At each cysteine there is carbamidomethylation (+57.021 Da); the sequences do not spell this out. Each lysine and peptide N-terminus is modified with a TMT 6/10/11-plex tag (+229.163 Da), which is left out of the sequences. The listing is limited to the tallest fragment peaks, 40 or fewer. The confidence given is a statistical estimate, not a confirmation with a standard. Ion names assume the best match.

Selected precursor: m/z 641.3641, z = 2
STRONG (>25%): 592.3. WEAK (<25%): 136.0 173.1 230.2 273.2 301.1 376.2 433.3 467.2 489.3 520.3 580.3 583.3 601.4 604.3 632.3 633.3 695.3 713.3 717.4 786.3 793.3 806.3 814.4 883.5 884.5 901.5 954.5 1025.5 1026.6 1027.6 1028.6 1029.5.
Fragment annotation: {"592.3": "precursor-H3PO4^2", "301.1": "b1", "883.5": "y6-H3PO4", "489.3": "y2", "273.2": "a1", "695.3": "b5-H3PO4", "376.2": "y1", "467.2": "b3-H3PO4", "717.4": "y4", "604.3": "y3", "793.3": "b5", "786.3": "y5-H3PO4", "580.3": "b4-H3PO4"}
Proposed peptide: APS(ph)LDIK (0.99)
Molecular formula: C49[13C]8H99N10[15N]2O18P; Calculated mass: 1280.7147 Da; Error: -0.8 ppm

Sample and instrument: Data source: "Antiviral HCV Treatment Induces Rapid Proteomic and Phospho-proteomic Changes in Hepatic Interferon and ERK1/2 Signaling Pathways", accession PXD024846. The sample under study is from Homo sapiens. Experimental condition: material: liver biopsy; clinical group: chronic hepatitis C virus infection; treatment: before and after direct-acting antiviral therapy mixed in TMT plex. Spectra were acquired on Orbitrap Fusion. MS2 resolution: low (0.5 m/z tolerance).